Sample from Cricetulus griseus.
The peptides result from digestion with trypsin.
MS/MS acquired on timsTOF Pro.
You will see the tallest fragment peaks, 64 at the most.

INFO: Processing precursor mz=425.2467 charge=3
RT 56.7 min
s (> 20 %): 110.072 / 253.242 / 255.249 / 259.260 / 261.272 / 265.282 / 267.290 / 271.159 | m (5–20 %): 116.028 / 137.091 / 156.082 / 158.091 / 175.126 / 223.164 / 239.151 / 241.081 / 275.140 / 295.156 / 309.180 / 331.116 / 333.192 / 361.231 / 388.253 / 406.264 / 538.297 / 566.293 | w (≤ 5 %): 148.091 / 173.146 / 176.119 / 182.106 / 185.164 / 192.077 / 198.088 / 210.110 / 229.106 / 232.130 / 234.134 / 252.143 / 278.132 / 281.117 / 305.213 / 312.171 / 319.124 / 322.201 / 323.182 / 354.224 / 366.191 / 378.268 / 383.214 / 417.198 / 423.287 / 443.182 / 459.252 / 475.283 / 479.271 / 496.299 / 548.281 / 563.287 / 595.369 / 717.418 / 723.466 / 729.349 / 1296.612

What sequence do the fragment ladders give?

Precursor record: m/z 425.2467 | charge 3+ | neutral mass 1272.718 Da.

y ions read from the C-terminal end; the starting point is water plus a proton (19.018):
y? 383.214: +364.196 = a gap, left open
y? 496.299: +113.085 = L/I
y? 595.369: +99.070 = V
The last y ion falls 678.36 short of MH+, which corresponds to a gap, left open

b series (read from the N-terminus; start 1.007, a proton):
b1 406.264: +405.257 = T with the terminal +304.21
b2 566.293: +160.029 = C(+57.02)

From b 566.293, y 595.369 and the neutral mass: 113.07 = L/I

So far the sequence reads [TMTpro]-TC[Carbamidomethyl]LVL{364.196}, with masses in place of the unread parts. Mass does not tell L from I, so L stands for either.

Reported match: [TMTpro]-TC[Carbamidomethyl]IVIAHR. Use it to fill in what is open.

AHR weighs 364.197, for the gap of 364.196.
Its calculated mass is 1272.730 Da, and the precursor gives 1272.718.

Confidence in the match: 0.90
Identified fragments: 110.072: H immonium, 158.091: y1-NH3, 295.156: y2-NH3, 305.213: tag ion, 366.191: y3-NH3, 378.268: a1, 383.214: y3, 406.264: b1, 479.271: y4-NH3, 496.299: y4, 538.297: a2, 548.281: b2-H2O, 566.293: b2, 595.369: y5